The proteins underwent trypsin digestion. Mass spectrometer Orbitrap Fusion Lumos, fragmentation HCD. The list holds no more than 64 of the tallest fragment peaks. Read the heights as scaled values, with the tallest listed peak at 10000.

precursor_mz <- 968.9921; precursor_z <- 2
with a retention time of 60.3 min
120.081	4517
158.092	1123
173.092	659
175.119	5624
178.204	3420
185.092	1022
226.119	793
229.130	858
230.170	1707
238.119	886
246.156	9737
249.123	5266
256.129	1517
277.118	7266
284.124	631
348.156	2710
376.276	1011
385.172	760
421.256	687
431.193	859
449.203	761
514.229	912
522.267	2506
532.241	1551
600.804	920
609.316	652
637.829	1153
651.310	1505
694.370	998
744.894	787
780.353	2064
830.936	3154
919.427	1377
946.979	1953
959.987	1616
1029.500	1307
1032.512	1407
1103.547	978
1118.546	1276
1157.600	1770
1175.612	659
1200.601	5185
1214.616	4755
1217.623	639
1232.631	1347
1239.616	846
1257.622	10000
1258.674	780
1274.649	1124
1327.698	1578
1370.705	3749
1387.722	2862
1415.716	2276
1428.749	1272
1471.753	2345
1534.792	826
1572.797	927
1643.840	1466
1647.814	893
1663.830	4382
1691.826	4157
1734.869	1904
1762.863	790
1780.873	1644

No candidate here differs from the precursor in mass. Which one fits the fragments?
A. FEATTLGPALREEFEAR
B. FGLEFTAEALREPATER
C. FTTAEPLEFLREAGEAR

A; FEATTLGPALREEFEAR. Per candidate, the matched b and y ions number 19 for A, 2 for B and 7 for C.

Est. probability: 0.99
Marked peaks: 175.119 -> y1 | 246.156 -> y2 | 522.267 -> y4 | 651.310 -> y5 | 780.353 -> y6 | 1217.623 -> y10 | 609.316 -> y10^2 | 1274.649 -> y11 | 637.829 -> y11^2 | 1387.722 -> y12 | 694.370 -> y12^2 | 744.894 -> y13^2 | 830.936 -> y15^2 | 277.118 -> b2 | 348.156 -> b3 | 449.203 -> b4 | 1415.716 -> b13 | 1691.826 -> b15 | 1762.863 -> b16 | 158.092 -> y1-NH3 | 229.130 -> y2-NH3 | 919.427 -> y7-NH3 | 1032.512 -> y8-NH3 | 1103.547 -> y9-NH3 | 1200.601 -> y10-NH3 | 600.804 -> y10-NH3^2 | 1257.622 -> y11-NH3 | 1370.705 -> y12-NH3 | 1471.753 -> y13-NH3 | 1572.797 -> y14-NH3 | 1643.840 -> y15-NH3 | 431.193 -> b4-H2O | 532.241 -> b5-H2O | 249.123 -> a2 | 1663.830 -> a15 | 1734.869 -> a16 | 959.987 -> p-H2O^2 | 173.092 -> internal AT | 226.119 -> internal GPA | 120.081 -> imm. F